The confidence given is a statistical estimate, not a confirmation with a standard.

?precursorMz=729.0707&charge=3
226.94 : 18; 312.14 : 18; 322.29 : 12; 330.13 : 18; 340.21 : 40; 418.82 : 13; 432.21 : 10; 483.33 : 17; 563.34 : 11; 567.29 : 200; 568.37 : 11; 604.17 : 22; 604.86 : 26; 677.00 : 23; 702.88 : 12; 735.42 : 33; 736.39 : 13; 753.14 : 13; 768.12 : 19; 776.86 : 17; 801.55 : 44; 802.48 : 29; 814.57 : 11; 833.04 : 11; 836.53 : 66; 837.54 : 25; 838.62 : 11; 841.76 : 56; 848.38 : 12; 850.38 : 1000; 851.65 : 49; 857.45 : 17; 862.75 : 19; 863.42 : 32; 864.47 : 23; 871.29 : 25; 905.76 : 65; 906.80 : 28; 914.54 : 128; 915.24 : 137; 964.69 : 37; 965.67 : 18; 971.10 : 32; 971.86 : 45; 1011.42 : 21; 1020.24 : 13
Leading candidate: [+42.0106]-DSIEPPARPTDKPLRLPLQ (75%)
Neutral mass: 2184.190 Da
Fragment assignments: 836.53 is y7+; 964.69 is y8+; 801.55 is y14++; 850.38 is y15++; 914.54 is y16++; 971.10 is y17++; 677.00 is y18+++; 915.24 is b16++; 837.54 is y7+ isotope; 965.67 is y8+ isotope

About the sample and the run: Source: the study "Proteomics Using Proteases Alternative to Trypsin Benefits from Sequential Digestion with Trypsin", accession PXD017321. Organism(s): Schizosaccharomyces pombe OY26. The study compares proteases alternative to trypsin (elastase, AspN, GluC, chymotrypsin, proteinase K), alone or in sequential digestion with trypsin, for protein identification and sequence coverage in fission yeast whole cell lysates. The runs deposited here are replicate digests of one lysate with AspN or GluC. Experimental condition: strain: oy26; material: whole cell lysate; extract: in-gel digest with AspN. The protease here was Asp-N. Instrument = LTQ Orbitrap Elite; fragmentation = CID. The fragment scans are low resolution (about ±0.5 m/z).